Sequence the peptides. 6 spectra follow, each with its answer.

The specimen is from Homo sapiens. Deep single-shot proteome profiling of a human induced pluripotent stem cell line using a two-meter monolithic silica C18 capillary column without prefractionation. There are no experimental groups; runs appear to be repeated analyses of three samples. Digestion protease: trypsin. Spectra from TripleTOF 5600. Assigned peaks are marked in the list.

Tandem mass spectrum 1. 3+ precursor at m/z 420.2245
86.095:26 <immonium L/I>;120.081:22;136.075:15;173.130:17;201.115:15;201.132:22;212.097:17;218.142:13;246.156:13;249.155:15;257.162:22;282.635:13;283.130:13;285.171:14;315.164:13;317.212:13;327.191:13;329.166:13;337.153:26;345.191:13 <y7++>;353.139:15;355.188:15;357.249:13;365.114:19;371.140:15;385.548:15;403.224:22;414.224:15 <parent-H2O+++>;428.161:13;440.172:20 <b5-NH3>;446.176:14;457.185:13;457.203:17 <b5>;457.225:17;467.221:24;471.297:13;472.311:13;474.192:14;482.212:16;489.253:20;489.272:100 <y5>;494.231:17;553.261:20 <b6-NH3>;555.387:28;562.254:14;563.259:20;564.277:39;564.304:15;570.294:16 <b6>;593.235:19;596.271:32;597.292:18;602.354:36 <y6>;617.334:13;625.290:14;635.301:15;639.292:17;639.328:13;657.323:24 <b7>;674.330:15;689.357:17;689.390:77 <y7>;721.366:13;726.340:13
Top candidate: STNPGISIGDVAK
Est. probability: 0.90
Calculated mass: 1257.6565 Da
Backbone bonds with an ion: 4 of 12
Neutral mass: 1257.652 Da
Residues the ladder does not order: S1-G5, G9-K13

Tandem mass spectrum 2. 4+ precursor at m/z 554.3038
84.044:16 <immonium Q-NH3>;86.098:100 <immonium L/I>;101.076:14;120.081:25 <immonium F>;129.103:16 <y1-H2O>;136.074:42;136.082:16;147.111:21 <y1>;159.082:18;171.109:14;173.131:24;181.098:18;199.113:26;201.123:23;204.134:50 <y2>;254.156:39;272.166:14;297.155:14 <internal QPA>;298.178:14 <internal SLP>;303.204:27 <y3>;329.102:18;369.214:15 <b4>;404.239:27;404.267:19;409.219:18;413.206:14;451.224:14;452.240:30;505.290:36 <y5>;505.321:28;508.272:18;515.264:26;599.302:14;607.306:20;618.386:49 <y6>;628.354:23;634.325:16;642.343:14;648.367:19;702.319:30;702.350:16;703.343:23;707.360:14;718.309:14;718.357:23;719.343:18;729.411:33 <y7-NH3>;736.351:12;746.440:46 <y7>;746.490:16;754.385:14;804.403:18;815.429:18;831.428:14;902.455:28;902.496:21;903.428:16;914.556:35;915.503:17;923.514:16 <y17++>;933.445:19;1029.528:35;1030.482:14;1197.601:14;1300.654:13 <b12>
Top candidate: ASLPTLGFTHFQPAQLTTVGK
Est. probability: 0.90
Calculated mass: 2213.1845 Da
Backbone bonds with an ion: 8 of 20
Neutral mass: 2213.186 Da
Residues the ladder does not order: A1-P4, T5-Q12, P13-A14

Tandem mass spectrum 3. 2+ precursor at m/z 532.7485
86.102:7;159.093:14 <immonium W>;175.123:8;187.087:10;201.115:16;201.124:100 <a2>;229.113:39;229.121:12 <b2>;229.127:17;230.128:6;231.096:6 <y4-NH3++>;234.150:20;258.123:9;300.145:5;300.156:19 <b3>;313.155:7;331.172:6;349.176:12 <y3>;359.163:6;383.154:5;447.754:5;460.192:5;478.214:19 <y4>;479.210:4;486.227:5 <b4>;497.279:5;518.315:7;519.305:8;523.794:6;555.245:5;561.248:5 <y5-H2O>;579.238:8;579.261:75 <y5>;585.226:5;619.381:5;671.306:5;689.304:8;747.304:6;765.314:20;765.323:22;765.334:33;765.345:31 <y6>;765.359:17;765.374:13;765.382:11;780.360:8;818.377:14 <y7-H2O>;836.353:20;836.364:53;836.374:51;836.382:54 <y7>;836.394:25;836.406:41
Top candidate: DIAWTEDSK
Est. probability: 0.99
Calculated mass: 1063.4822 Da
Backbone bonds with an ion: 5 of 8
Neutral mass: 1063.482 Da
Residues the ladder does not order: D1-I2, D7-K9

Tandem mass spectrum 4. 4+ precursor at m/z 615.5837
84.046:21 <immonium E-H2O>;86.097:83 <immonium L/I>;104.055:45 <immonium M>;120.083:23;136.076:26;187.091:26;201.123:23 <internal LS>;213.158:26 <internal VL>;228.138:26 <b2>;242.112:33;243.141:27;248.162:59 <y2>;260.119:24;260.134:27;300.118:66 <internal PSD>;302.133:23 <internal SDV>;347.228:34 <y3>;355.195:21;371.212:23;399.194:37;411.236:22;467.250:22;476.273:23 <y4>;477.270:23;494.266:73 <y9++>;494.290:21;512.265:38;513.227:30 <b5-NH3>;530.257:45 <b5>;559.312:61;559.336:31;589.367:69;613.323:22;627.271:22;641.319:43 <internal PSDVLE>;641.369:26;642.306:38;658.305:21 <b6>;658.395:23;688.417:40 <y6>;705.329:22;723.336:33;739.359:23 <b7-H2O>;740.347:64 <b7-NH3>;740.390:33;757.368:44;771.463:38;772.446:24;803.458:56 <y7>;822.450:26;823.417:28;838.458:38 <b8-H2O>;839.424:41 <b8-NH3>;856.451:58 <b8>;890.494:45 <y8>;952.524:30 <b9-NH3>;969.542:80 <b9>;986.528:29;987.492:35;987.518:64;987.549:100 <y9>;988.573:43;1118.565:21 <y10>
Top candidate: LNSNTQVVLLSATMPSDVLEVTK
Est. probability: 0.99
Calculated mass: 2458.2989 Da
Backbone bonds with an ion: 13 of 22
Neutral mass: 2458.306 Da
Residues the ladder does not order: L1-N2, S3-T5, L10-T13, V18-L19, T22-K23

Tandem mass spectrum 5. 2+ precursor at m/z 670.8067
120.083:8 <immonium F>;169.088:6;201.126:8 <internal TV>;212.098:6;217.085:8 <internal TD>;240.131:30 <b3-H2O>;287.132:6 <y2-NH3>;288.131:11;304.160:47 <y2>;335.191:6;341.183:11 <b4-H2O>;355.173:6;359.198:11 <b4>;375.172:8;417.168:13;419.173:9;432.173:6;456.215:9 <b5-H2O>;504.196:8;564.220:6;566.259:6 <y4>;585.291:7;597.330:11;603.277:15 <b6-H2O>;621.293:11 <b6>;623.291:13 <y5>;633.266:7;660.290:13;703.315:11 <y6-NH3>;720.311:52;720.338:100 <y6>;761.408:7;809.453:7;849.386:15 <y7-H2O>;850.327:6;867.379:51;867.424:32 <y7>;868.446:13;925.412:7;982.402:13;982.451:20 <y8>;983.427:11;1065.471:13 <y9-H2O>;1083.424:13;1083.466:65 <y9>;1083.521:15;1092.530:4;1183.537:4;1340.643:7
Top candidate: GTVTDFPGFDER
Est. probability: 0.99
Calculated mass: 1339.6044 Da
Backbone bonds with an ion: 7 of 11
Neutral mass: 1339.599 Da
Residues the ladder does not order: G1-V3, F9-D10, E11-R12

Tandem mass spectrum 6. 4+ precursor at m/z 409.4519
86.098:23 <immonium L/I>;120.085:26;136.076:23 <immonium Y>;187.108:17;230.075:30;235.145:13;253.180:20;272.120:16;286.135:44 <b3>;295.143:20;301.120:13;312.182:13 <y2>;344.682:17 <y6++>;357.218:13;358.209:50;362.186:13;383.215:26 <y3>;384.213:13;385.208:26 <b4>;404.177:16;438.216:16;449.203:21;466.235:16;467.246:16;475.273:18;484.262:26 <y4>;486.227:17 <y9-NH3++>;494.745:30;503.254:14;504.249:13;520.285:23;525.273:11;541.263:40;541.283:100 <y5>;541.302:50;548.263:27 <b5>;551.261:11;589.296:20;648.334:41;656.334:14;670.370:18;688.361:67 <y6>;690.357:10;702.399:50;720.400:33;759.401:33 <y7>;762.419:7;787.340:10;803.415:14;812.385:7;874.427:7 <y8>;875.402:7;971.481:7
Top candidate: LGDVYVNDAFGTAHR
Est. probability: 0.99
Calculated mass: 1633.7849 Da
Backbone bonds with an ion: 10 of 14
Neutral mass: 1633.778 Da
Residues the ladder does not order: L1-D3, V6-N7, H14-R15